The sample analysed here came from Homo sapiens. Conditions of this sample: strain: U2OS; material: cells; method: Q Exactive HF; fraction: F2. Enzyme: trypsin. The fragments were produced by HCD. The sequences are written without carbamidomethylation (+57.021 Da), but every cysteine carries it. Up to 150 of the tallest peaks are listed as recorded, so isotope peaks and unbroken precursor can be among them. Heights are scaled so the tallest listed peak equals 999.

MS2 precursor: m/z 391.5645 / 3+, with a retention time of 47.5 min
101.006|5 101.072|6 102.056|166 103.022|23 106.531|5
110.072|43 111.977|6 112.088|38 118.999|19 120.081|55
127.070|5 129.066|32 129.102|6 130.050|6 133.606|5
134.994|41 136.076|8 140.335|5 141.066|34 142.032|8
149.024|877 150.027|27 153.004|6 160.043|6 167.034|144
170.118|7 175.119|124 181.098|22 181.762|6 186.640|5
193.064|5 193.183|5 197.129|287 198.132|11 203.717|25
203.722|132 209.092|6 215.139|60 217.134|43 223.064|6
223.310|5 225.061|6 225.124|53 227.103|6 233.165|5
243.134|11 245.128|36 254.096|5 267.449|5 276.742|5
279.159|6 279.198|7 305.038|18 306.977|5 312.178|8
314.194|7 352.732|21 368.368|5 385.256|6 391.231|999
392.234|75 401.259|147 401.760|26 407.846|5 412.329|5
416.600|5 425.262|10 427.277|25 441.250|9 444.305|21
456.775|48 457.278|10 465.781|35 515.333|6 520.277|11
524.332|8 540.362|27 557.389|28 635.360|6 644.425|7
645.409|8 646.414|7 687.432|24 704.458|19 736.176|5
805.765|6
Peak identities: y1 +R at 175.12, y3 +LR at 444.31, y4 +L at 557.39, y4^2+ at 279.20, y5 +F at 704.46, y5^2+ at 352.73, y6^2+ +P at 401.26, y7^2+ +E at 465.78, b2 +EL at 243.13, y2-NH3 at 314.19, y3-NH3 at 427.28, y4-NH3 at 540.36, y5-NH3 at 687.43, y7-H2O^2+ at 456.78, b2-H2O at 225.12, a1 at 102.06, a2 at 215.14, R-NH3 immonium at 112.09, F immonium at 120.08, y6^2+ 13C at 401.76, y7-H2O^2+ 13C at 457.28
Likeliest peptide: ELEPFLLRR
Conf.: very strong
Modified residues: none
Matched intensity: 23%
Observed mass: 1171.672 Da
Stretches of unproven order: E1-L2, L7-R8